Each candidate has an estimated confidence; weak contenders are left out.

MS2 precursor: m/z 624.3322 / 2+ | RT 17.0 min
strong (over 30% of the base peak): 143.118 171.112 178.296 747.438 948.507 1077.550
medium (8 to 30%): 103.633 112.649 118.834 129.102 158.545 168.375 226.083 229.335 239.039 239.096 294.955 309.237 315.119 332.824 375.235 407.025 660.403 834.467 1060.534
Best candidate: AVENSSTAISIR - 0.99
Modified residues: none
Theoretical neutral mass: 1246.6517 Da
Error: -1.5 ppm
Explained intensity: 62%
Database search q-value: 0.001
Source protein: Proteasome subunit alpha type (psma3.L, Q8AVD2)
Position in protein: 30-41
Species: Xenopus laevis
Neutral mass: 1246.650 Da
Peak labels:
ion	m/z
a2	143.118
b2	171.112
y3	375.235
y6	660.403
y7	747.438
y8	834.467
y9	948.507
y10-NH3	1060.534
y10	1077.550

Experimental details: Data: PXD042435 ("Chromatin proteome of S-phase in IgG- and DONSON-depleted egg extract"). Origin (species): Xenopus laevis. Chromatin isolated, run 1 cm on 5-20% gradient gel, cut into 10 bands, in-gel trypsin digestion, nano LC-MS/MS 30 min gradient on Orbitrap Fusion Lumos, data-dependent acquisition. Enzymatic digestion was performed using trypsin. Analysis was carried out on Orbitrap Fusion Lumos.